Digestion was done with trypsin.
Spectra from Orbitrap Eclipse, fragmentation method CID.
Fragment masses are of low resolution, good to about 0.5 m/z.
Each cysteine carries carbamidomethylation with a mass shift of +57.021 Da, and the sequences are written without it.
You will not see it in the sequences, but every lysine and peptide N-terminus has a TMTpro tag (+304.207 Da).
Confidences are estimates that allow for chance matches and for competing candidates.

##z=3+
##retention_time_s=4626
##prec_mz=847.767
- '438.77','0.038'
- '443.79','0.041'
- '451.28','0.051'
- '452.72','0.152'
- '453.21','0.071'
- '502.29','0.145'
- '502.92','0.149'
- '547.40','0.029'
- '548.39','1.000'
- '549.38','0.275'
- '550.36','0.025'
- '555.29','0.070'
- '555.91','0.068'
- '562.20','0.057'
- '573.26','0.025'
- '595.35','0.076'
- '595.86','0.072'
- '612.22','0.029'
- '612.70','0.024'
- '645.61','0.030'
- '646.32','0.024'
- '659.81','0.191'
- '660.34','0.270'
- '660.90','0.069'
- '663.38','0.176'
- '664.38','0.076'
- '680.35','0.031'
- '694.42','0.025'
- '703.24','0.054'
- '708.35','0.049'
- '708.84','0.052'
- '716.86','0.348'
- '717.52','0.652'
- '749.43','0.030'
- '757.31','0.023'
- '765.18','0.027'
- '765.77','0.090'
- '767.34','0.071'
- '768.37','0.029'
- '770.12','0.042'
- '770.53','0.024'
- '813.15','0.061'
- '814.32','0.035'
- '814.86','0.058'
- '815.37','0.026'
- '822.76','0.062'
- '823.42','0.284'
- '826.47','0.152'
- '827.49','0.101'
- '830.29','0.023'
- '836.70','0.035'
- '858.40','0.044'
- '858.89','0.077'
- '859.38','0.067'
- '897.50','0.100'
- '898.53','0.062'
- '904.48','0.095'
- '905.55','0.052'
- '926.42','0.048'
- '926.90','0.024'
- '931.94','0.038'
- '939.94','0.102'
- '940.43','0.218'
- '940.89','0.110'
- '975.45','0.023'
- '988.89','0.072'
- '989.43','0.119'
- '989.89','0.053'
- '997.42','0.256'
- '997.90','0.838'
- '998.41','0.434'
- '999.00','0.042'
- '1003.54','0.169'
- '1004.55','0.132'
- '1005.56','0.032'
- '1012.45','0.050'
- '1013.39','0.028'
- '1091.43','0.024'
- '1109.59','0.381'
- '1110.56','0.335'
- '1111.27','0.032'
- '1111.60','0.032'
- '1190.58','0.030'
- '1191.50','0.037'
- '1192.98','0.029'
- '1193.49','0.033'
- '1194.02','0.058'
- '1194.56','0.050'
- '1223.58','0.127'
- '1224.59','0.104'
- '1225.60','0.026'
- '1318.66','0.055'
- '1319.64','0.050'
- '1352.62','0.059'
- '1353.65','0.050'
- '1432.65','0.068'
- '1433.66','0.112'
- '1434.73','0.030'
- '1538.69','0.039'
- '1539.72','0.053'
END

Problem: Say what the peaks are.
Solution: y1 +K = 451.28, y2 +P = 548.39, y3 +D = 663.38, y4 +Y = 826.47, y5 +A = 897.50, y6 +D = 1012.45, y7 +P = 1109.59, y8 +N = 1223.58, y9 +E = 1352.62, y10 +W = 1538.69, b3 +EVF = 680.35, b4 +S = 767.34, b5 +H = 904.48, b5²⁺ = 452.72, b6 +V = 1003.54, b6²⁺ = 502.29, b8 +WE = 1318.66, b8²⁺ = 660.34, b9 +N = 1432.65, b9²⁺ = 716.86, b10²⁺ +P = 765.77, b12²⁺ +DA = 858.40, b13²⁺ +Y = 940.43, b14²⁺ +D = 997.90, y3-NH3 = 646.32, b4-H2O = 749.43, y2+i = 549.38, y3+i = 664.38, b4+i = 768.37, y4+i = 827.49, y5+i = 898.53, b5+i = 905.55, b6+i = 1004.55, y6+i = 1013.39, y7+i = 1110.56, y8+i = 1224.59, b8+i = 1319.64, y9+i = 1353.65

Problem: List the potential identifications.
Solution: EVFSHVWENPDAYDPK (confidence 0.99)

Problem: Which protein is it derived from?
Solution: RNA polymerase sigma-70 region 2 domain-containing protein (KY5_3553, A0A291QA43), residues 56 to 71.

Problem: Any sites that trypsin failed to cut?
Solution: The peptide contains none.